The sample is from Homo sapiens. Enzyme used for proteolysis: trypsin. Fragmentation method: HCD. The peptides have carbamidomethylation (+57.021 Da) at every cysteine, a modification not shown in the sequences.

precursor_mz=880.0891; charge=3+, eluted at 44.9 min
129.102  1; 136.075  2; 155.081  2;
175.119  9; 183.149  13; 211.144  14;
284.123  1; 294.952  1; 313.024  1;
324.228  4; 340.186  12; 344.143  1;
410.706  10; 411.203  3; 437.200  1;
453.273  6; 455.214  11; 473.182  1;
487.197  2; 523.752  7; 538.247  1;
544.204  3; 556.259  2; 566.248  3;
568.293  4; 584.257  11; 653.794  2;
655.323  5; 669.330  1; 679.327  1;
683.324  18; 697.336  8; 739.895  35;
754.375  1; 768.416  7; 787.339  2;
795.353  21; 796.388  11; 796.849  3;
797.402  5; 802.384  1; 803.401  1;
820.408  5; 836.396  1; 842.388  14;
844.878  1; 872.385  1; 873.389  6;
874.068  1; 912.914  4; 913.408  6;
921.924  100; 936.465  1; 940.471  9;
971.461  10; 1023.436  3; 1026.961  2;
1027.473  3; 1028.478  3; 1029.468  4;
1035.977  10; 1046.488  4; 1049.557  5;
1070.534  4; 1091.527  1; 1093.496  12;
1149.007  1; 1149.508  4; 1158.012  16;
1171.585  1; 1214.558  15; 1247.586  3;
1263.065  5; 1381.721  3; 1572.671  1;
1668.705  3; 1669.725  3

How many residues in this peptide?
The peptide has 24 residues.

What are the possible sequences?
* IPLEDEVPGVPGEMEPEPGYRGDR (prob. 0.99)

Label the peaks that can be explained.
175.12 (y1); 820.41 (y7); 410.71 (y7(2+)); 1046.49 (y9); 523.75 (y9(2+)); 653.79 (y11(2+)); 795.35 (y14(2+)); 844.88 (y15(2+)); 873.39 (y16(2+)); 921.92 (y17(2+)); 971.46 (y18(2+)); 1035.98 (y19(2+)); 1093.50 (y20(2+)); 1158.01 (y21(2+)); 1214.56 (y22(2+)); 1263.07 (y23(2+)); 842.39 (y23(3+)); 211.14 (b2); 324.23 (b3); 453.27 (b4); 568.29 (b5); 697.34 (b6); 1049.56 (b10); 802.38 (y7-18); 1028.48 (y9-18); 1029.47 (y9-17); 1572.67 (y14-17); 912.91 (y17-18(2+)); 913.41 (y17-17(2+)); 1026.96 (y19-18(2+)); 1027.47 (y19-17(2+)); 1149.01 (y21-18(2+)); 1149.51 (y21-17(2+)); 679.33 (b6-18); 183.15 (a2); 874.07 (parent-18(3+)); 155.08 (internal-PG); 284.12 (internal-PGE); 340.19 (internal-PLE); 344.14 (internal-DEV); 455.21 (internal-PLED); 544.20 (internal-PGEME); 584.26 (internal-PLEDE); 683.32 (internal-PLEDEV); 136.08 (Imm-Y)